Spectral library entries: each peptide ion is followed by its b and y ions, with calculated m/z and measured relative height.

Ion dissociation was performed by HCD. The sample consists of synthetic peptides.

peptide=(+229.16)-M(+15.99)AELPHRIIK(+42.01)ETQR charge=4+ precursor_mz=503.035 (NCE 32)
{175.1190, 4} (y_1)
{303.1775, 2} (y_2)
{360.8656, 1} (b_7+++)
{377.2056, 6} (b_1)
{404.2252, 6} (y_3)
{408.2387, 5} (y_9+++)
{440.5896, 44} (y_10+++)
{448.2427, 18} (b_2)
{478.2843, 5} (y_11+++)
{492.9568, 2} (b_10+++)
{533.2678, 8} (y_4)
{540.7947, 2} (b_7++)
{543.3250, 9} (y_8++)
{577.2853, 37} (b_3)
{597.3367, 2} (b_8++)
{611.8544, 30} (y_9++)
{653.8788, 2} (b_9++)
{660.3807, 100} (y_10++)
{690.3694, 8} (b_4)
{703.3734, 4} (y_5)
{716.9228, 5} (y_11++)
{929.5414, 1} (y_7)

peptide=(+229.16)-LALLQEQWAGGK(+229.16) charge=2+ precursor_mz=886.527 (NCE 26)
{343.2543, 70} (b_1)
{376.2757, 23} (y_1)
{414.2914, 67} (b_2)
{433.2972, 26} (y_2)
{490.3187, 90} (y_3)
{527.3754, 99} (b_3)
{561.3558, 74} (y_4)
{640.4595, 100} (b_4)
{715.4037, 6} (y_11++)
{747.4351, 66} (y_5)
{768.5181, 64} (b_5)
{875.4937, 62} (y_6)
{897.5607, 62} (b_6)
{1004.5363, 58} (y_7)
{1025.6193, 55} (b_7)
{1132.5948, 74} (y_8)
{1211.6986, 38} (b_8)
{1245.6790, 59} (y_9)
{1282.7357, 45} (b_9)
{1339.7572, 10} (b_10)
{1358.7629, 34} (y_10)
{1396.7786, 10} (b_11)
{1429.8000, 49} (y_11)

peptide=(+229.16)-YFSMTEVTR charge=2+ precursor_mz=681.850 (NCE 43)
{175.1190, 100} (y_1)
{276.1666, 13} (y_2)
{375.2350, 19} (y_3)
{393.2336, 34} (b_1)
{504.2776, 4} (y_4)
{540.3019, 20} (b_2)
{627.3340, 33} (b_3)
{736.3658, 6} (y_6)
{758.3745, 23} (b_4)
{823.3978, 8} (y_7)
{859.4221, 14} (b_5)
{970.4662, 18} (y_8)
{988.4647, 13} (b_6)

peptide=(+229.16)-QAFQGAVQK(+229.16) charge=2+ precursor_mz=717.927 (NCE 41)
{358.2288, 100} (b_1)
{376.2757, 54} (y_1)
{429.2659, 60} (b_2)
{504.3343, 52} (y_2)
{576.3343, 45} (b_3)
{603.4027, 34} (y_3)
{674.4398, 16} (y_4)
{704.3929, 33} (b_4)
{731.4613, 45} (y_5)
{761.4144, 37} (b_5)
{832.4515, 62} (b_6)
{859.5199, 24} (y_6)
{931.5199, 26} (b_7)
{1006.5883, 22} (y_7)
{1059.5785, 18} (b_8)
{1077.6254, 28} (y_8)

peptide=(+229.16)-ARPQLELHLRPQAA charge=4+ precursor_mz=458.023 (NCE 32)
{161.0921, 9} (y_2)
{229.1579, 3} (b_2++)
{301.2073, 3} (b_1)
{341.7135, 3} (b_4++)
{386.2034, 4} (y_4)
{392.2346, 16} (b_8+++)
{396.7274, 12} (y_7++)
{398.2556, 4} (b_5++)
{453.2694, 10} (y_8++)
{457.3084, 1} (b_2)
{462.7769, 80} (b_6++)
{481.9630, 13} (b_10+++)
{514.3140, 11} (b_11+++)
{519.3189, 72} (b_7++)
{542.3045, 16} (y_5)
{554.3612, 1} (b_3)
{557.0002, 100} (b_12+++)
{580.6792, 27} (b_13+++)
{587.8483, 16} (b_8++)
{638.3621, 7} (y_11++)
{655.3886, 33} (y_6)
{792.4475, 3} (y_7)
{924.5464, 3} (b_6)
{1037.6305, 1} (b_7)

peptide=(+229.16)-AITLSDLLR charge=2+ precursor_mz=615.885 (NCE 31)
{175.1190, 26} (y_1)
{301.2073, 16} (b_1)
{401.2871, 58} (y_3)
{414.2914, 11} (b_2)
{515.3391, 11} (b_3)
{628.4232, 11} (b_4)
{716.4301, 5} (y_6)
{817.4778, 21} (y_7)
{830.4821, 100} (b_6)
{930.5618, 21} (y_8)
{943.5662, 37} (b_7)
{1056.6503, 21} (b_8)

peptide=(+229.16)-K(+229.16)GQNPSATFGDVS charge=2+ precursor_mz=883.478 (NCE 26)
{205.1183, 1} (y_2)
{524.2351, 2} (y_5)
{535.8216, 12} (b_6++)
{571.3401, 20} (b_7++)
{587.4281, 5} (b_1)
{621.8640, 32} (b_8++)
{625.2828, 3} (y_6)
{644.4496, 1} (b_2)
{695.3982, 17} (b_9++)
{723.9089, 11} (b_10++)
{772.5081, 2} (b_3)
{781.4224, 100} (b_11++)
{830.9566, 36} (b_12++)
{880.4047, 4} (y_9)
{886.5511, 13} (b_4)
{1070.6359, 2} (b_6)
{1141.6730, 4} (b_7)
{1242.7207, 2} (b_8)